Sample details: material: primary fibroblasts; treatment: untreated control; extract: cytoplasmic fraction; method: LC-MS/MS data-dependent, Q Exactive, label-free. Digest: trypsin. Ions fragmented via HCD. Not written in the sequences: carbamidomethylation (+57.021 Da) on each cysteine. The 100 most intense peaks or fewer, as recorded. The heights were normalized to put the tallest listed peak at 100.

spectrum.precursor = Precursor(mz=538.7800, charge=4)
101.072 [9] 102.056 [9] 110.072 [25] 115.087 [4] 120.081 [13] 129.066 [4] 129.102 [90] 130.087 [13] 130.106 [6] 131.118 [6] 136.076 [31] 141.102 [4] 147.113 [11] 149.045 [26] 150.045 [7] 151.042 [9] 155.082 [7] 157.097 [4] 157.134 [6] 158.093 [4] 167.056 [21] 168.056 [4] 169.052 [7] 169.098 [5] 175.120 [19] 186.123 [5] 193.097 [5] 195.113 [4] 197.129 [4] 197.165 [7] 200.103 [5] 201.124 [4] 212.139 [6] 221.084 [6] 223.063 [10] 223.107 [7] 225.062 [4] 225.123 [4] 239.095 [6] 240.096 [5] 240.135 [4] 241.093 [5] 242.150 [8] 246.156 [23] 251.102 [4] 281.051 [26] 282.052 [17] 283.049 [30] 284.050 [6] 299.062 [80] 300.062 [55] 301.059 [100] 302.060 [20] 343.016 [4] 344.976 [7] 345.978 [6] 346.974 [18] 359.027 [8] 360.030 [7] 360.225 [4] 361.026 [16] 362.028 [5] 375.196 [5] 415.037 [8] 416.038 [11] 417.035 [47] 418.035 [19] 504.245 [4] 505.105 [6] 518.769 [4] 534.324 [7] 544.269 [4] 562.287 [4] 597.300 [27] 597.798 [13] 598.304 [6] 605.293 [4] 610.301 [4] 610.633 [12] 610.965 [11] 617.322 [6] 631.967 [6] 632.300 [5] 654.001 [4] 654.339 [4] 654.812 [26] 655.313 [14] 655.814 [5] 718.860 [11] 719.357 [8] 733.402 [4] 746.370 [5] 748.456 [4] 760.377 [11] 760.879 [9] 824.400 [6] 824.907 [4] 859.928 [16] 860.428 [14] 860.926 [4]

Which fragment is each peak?
  101.072 immonium Q
  102.056 immonium E
  136.076 immonium Y
  158.093 y1-NH3
  175.120 y1
  212.139 b4-H2O^2+
  246.156 y2
  375.196 y3
  504.245 y4
  597.300 y9^2+
  597.798 y9^2+ 13C
  598.304 y9^2+ 13C2
  617.322 y5
  654.812 y10^2+
  655.313 y10^2+ 13C
  655.814 y10^2+ 13C2
  718.860 y11^2+
  719.357 y11^2+ 13C
  746.370 y6

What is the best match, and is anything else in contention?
{"KLQAQM[+15.9949]KDYQRELEEAR": "high"}

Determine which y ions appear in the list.
y1, y2, y3, y4, y5, y6, y9, y10 and y11.